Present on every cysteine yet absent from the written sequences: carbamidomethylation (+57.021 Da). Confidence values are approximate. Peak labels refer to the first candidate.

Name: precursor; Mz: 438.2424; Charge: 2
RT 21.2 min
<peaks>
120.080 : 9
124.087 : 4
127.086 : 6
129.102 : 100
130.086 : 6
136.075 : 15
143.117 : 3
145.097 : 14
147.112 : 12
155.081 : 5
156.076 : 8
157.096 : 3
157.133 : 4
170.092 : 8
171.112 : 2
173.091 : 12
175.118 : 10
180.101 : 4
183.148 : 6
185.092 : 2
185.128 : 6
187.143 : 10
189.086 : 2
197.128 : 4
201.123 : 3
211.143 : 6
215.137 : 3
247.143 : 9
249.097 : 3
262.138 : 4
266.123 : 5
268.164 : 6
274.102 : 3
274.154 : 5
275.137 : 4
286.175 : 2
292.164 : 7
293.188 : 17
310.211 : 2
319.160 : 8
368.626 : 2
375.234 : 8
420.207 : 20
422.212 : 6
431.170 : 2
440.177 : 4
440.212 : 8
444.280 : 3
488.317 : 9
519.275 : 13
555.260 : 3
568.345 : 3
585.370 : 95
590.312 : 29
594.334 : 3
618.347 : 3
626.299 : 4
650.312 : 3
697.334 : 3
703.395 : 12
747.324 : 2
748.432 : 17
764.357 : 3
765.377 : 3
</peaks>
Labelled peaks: 147.112 y(1) +K | 262.138 y(2) +D | 319.160 y(3) +G | 420.207 y(4) +T | 519.275 y(5) +V | 590.312 y(6) +A | 703.395 y(7) +I | 173.091 b(2) +AT | 286.175 b(3) +I | 129.102 y(1)-H2O | 130.086 y(1)-NH3 | 155.081 b(2)-H2O | 268.164 b(3)-H2O | 145.097 a(2) | 274.102 int(TGD)
Likeliest peptide: ATIAVTGDK [99%]
Modifications: none
Formula: C37H66N10O14
Precursor error: -6.6 ppm
Share of listed intensity explained: 41%
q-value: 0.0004
Precursor neutral mass: 874.470 Da
Peptide ends: one end was not made by the enzyme
Order not fixed by the main ion series: A1-T2

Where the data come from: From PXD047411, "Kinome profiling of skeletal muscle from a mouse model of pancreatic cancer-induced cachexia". The biological source of the sample is Mus musculus. Conditions of this sample: strain: C57BL/6J; material: quadriceps muscle; extract: multiplexed kinase inhibitor bead enrichment. Proteolytic enzyme: trypsin. Spectra from Q Exactive HF, fragmentation method HCD.